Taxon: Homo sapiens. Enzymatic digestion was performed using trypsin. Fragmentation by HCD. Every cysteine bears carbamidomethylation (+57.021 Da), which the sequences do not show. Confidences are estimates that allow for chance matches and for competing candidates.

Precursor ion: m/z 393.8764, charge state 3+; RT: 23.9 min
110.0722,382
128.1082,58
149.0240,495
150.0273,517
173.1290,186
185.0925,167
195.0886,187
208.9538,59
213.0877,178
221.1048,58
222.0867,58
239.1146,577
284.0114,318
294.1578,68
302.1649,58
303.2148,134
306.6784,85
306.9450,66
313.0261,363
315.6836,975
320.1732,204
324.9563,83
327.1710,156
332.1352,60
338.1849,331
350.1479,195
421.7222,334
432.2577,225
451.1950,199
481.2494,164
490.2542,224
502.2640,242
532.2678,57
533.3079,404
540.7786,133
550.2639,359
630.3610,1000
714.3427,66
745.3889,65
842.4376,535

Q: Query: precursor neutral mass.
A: It comes to 1178.607 Da, via (m/z − 1.00728) × 3.

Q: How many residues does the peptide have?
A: Peptide length = 10 residues.

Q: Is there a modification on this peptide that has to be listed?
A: No modifications to list.

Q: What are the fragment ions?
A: 110.0722 Imm-H; 173.1290 a2; 185.0925 internal PD-CO; 213.0877 internal PD; 221.1048 internal TH-H2O; 239.1146 internal TH; 303.2148 y2; 306.6784 y5-H2O 2+; 315.6836 y5 2+; 320.1732 b3-H2O; 327.1710 y8 3+; 338.1849 b3; 350.1479 internal HPD; 421.7222 y7 2+; 432.2577 y3; 451.1950 internal THPD; 481.2494 y8-H2O 2+; 490.2542 y8 2+; 532.2678 y9-NH3 2+; 533.3079 y4; 540.7786 y9 2+; 550.2639 b5; 630.3610 y5; 745.3889 y6; 842.4376 y7

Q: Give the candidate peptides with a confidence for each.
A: {"VTHPDPTERK": 0.99}